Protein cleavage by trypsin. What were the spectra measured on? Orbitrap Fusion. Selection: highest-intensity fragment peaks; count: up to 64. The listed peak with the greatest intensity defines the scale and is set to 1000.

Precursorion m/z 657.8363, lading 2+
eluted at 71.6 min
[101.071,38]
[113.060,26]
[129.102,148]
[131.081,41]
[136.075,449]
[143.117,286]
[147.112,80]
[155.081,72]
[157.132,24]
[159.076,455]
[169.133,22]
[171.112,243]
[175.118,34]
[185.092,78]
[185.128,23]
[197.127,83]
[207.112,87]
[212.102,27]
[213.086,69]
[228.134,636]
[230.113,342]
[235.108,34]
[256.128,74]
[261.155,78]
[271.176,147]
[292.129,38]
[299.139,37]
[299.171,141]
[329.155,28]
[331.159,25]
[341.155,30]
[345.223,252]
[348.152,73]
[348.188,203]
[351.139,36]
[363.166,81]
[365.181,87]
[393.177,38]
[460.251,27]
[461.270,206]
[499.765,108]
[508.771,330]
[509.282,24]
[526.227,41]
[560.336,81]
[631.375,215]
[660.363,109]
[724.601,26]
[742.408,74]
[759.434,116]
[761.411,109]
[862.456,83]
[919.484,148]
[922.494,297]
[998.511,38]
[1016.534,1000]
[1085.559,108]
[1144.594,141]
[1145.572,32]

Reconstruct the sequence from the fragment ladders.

Precursor at m/z 657.8363 and 2+, hence neutral mass 1313.658 Da.

The y series is read from the C-terminus and starts from water plus a proton (19.018):
y1 147.112: +128.094 = K
y2 261.155: +114.043 = N
y3 348.188: +87.033 = S
y4 461.270: +113.082 = L/I
y5 560.336: +99.066 = V
y6 631.375: +71.039 = A
y7 759.434: +128.059 = Q
y8 922.494: +163.060 = Y
y9 1085.559: +163.065 = Y
From the final y ion to the full peptide (MH+): 229.11 = a gap that fits Q + T (order open)

b ladder as read from the N-terminus, with a proton (1.007) as the base:
b2 159.076: +158.069 = a gap that fits A + S, or G + T (order open)
b3 230.113: +71.037 = A
b4 393.177: +163.064 = Y

From these steps alone: {158.069}AYYQAVLSNK. Mass does not tell L from I, so L stands for either.

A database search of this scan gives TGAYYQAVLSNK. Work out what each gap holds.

The gap of 158.069 is TG, calculated 158.069.
The whole peptide comes to 1313.662 Da, against 1313.658 measured.

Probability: 0.99
Fragment matches:
y1+ 147.112
y2+ 261.155
y3+ 348.188
y4+ 461.270
y5+ 560.336
y6+ 631.375
y7+ 759.434
y8+ 922.494
y9+ 1085.559
b2+ 159.076
b3+ 230.113
b4+ 393.177
y1-H2O+ 129.102
y3-NH3+ 331.159
y7-NH3+ 742.408
b3-H2O+ 212.102
a2+ 131.081
a4+ 365.181
int. GAY 292.129
int. YQA 363.166
int. AYYQ 526.227
imm. Q 101.071
imm. Y 136.075
Looks chimeric with: AVGAPGTTSLDGLR (2+), giving b2+ 171.112, y1+ 175.118, b3+ 228.134, b4+ 299.171, y3+ 345.223, y4+ 460.251, y6+ 660.363, y7+ 761.411, y8+ 862.456, y9+ 919.484, y10+ 1016.534, y12+ 1144.594